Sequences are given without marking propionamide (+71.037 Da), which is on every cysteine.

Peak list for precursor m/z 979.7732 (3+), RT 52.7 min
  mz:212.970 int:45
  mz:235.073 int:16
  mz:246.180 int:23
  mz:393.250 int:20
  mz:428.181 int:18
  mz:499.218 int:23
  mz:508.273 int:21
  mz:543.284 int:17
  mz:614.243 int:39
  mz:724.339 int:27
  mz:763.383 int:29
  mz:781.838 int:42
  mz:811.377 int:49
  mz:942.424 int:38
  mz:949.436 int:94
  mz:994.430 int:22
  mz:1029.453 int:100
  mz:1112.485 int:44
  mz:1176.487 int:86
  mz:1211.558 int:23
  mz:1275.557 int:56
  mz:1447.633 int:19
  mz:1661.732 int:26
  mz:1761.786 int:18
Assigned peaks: y_2 at 246.180 | y_3 at 393.250 | b_5-NH3 at 428.181 | y_4 at 508.273 | y_6 at 724.339 | y_7 at 811.377 | y_8 at 942.424 | y_9 at 1029.453
Candidates, best first: {"SKGGN(+0.98)IGYGEPSDQADVVMSMSTDDFVK with an M+2 precursor": "60%", "SKGGNIGYGEPSDQ(+0.98)ADVVMSMSTDDFVK with an M+2 precursor": "15%", "SKGGNIGYGEPSDQADVVMSMSTDDFVK with an M+3 precursor": "10%"}
The extra dalton could be deamidation or an isotope peak.
Precursor neutral mass: 2936.298 Da (M+2 peak)

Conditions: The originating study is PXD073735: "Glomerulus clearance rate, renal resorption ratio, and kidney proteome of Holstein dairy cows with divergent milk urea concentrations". The sample is from Bos taurus. Recorded for this sample: strain: German Holstein; material: kidney cortex and medulla; medium: total mixed ration, 15% crude protein. The digest was prepared with trypsin. MS/MS acquired on Q Exactive HF.